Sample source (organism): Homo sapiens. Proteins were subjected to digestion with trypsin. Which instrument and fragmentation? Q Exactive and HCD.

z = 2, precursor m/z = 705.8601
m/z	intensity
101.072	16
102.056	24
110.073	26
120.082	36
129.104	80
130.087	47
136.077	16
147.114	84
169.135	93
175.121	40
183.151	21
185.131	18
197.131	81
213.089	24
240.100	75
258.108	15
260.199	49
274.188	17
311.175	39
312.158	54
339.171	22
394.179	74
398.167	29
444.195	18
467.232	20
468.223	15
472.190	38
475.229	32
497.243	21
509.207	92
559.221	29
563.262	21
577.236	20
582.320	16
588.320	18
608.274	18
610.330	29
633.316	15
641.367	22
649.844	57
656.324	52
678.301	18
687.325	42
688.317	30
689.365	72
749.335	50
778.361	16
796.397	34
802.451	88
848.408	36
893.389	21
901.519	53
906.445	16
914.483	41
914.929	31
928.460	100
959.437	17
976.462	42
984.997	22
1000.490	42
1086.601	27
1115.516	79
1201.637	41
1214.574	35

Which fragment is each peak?
175.121 → y1 +R
274.188 → y2 +V
633.316 → y5 +TEE
796.397 → y6 +Y
1000.490 → y8 +GF
1115.516 → y9 +D
1214.574 → y10 +V
656.324 → y11++ +P
197.131 → b2 +VP
169.135 → a2
312.158 → PVD internal
102.056 → imm(E)
120.082 → imm(F)
136.077 → imm(Y)

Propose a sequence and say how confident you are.
VPVDGFYTEEVR (prob. 99%)

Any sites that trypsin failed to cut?
No, none.

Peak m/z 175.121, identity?
The ion observed at m/z 175.121 is y1. It represents the last residue (R), charge 1+.